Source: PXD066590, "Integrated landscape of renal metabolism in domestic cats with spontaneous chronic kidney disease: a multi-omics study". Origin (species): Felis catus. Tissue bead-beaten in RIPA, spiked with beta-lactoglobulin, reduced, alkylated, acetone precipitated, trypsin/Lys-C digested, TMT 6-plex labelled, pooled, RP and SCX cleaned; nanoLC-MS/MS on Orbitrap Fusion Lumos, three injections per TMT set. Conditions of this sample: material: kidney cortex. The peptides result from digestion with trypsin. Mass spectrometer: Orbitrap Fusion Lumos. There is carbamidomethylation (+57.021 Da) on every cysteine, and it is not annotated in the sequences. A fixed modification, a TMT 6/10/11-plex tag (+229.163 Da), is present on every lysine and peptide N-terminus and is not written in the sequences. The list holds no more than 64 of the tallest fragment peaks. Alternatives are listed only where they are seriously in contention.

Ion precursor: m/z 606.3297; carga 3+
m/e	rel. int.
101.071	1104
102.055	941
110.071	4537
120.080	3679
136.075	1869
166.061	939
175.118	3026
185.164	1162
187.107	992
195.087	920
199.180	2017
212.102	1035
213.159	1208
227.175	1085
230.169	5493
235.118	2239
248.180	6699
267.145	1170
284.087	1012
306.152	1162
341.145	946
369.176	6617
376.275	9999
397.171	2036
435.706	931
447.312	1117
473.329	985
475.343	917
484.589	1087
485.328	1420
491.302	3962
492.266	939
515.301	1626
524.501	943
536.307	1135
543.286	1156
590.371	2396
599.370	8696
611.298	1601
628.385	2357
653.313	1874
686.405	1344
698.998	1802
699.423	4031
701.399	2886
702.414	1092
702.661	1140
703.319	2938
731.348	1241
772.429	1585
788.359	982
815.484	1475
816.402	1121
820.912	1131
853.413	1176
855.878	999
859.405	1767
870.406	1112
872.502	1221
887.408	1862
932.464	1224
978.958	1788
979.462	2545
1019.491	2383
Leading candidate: DGILAVSCAQEGVIR, good
Modified residues: only the fixed ones
Share of listed intensity explained: 20%
Bonds covered: 8 of 14
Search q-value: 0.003
Protein match: Acyl-CoA thioesterase 8 (ACOT8, A0ABI8A1A2)
Protein positions: 293-307
Observed mass: 1815.967 Da
Residues the ladder does not order: D1-I3, Q10-I14
Fragment ions: 175.118 -> y1, 701.399 -> y6, 772.429 -> y7, 932.464 -> y8, 1019.491 -> y9, 515.301 -> b3, 628.385 -> b4, 699.423 -> b5, 101.071 -> Imm-Q, 102.055 -> Imm-E, 230.169 -> whole tag